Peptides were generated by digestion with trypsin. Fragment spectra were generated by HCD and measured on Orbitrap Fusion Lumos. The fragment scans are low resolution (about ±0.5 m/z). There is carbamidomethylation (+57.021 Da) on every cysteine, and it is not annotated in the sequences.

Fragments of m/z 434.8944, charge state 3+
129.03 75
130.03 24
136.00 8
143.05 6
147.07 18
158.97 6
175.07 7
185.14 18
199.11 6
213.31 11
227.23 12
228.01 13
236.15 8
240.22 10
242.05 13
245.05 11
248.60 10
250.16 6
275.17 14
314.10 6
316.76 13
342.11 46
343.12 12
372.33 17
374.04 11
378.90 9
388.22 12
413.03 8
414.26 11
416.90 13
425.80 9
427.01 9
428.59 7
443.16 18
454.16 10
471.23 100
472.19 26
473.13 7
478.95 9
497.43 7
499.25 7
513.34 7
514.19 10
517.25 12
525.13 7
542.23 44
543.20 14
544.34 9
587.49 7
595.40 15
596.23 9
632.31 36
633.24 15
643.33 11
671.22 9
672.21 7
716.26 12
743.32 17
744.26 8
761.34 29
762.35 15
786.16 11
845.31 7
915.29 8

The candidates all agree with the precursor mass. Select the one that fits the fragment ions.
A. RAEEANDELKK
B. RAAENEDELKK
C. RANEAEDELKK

C: RANEAEDELKK. A count of matched b and y ions gives 11 for A, 13 for B and 16 for C.

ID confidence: very high, 99%
Marked peaks: 129.03 a1 or y1-H2O | 147.07 y1 | 228.01 b2 | 236.15 b4++ | 275.17 y2 | 314.10 a3 | 316.76 y5++ | 342.11 b3 | 372.33 y6-H2O++ | 388.22 y3 | 416.90 y7++ | 443.16 a4 | 454.16 b4-NH3 | 471.23 b4 | 472.19 b4 isotope | 499.25 y4-H2O | 517.25 y4 | 525.13 b5-NH3 | 542.23 b5 | 543.20 b5 isotope | 632.31 y5 | 633.24 y5 isotope | 671.22 b6 | 743.32 y6-H2O | 744.26 y6-H2O isotope | 761.34 y6 | 762.35 y6 isotope | 915.29 b8